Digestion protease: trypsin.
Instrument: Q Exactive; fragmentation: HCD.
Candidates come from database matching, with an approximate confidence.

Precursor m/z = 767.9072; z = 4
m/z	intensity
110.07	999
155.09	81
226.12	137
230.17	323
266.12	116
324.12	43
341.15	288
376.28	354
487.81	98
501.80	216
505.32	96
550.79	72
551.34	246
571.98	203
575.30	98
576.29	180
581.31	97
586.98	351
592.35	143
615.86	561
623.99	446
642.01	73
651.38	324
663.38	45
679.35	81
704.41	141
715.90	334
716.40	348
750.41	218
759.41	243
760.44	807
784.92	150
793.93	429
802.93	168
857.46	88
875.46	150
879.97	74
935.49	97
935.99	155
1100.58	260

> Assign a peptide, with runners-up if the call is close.
(+229.16)-K(+229.16)QESAVEAESSHQVPQDPASEK(+229.16) (confidence 99%)

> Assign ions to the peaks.
376.28 = y1, 505.32 = y2, 592.35 = y3, 663.38 = y4, 760.44 = y5, 875.46 = y6, 1100.58 = y8, 550.79 = y8^2, 501.80 = b5^2, 551.34 = b6^2, 615.86 = b7^2, 651.38 = b8^2, 715.90 = b9^2, 759.41 = b10^2, 802.93 = b11^2, 581.31 = b12^3, 935.49 = b13^2, 623.99 = b13^3, 857.46 = y6-H2O, 750.41 = b10-H2O^2, 793.93 = b11-H2O^2, 226.12 = internal PQ, 266.12 = internal HQ, 341.15 = internal PQD, 110.07 = H immonium, 230.17 = tag ion, 716.40 = b9^2 13C, 935.99 = b13^2 13C

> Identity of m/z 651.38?
Peak at m/z 651.38, assigned b8^2: the first 8 residues (KQESAVEA), charge 2+.